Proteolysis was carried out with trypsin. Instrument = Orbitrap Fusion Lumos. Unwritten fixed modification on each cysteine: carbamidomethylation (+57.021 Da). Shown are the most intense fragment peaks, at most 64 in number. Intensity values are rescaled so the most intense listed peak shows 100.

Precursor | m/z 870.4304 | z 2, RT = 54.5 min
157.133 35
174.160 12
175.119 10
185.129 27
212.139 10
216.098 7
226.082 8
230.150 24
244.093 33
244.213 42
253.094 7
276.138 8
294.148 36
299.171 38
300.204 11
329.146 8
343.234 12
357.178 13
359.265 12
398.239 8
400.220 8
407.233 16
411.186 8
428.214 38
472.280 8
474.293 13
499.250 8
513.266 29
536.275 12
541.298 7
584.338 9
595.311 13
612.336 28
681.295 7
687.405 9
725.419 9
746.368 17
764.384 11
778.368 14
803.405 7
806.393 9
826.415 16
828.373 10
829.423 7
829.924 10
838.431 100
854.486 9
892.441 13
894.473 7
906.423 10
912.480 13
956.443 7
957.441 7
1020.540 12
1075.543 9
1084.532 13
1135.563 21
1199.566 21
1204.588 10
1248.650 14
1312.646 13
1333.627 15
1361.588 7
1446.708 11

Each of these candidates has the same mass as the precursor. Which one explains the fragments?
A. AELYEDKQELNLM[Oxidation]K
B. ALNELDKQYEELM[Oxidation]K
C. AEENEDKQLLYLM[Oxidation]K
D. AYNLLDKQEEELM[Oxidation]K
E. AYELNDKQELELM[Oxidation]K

Choice B (ALNELDKQYEELM[Oxidation]K). Matches among the b and y ions: 4 for A, 18 for B, 4 for C, 7 for D and 6 for E.

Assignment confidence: 0.99
Annotation:
157.133	a2
185.129	b2
230.150	y2-CH4SO
276.138	y2-H2O
294.148	y2
299.171	b3
343.234	y3-CH4SO
357.178	internal LNE
400.220	a4
407.233	y3
411.186	b4-NH3
428.214	b4
472.280	y4-CH4SO
536.275	y4
541.298	b5
746.368	y12-CH4SO²⁺
764.384	y6-CH4SO
778.368	y12²⁺
828.373	y6
838.431	prec-CH4SO²⁺
892.441	y7-CH4SO
894.473	b8-H2O
912.480	b8
956.443	y7
957.441	y7 isotope
1020.540	y8-CH4SO
1075.543	b9
1084.532	y8
1135.563	y9-CH4SO
1199.566	y9
1204.588	b10
1248.650	y10-CH4SO
1312.646	y10
1333.627	b11
1446.708	b12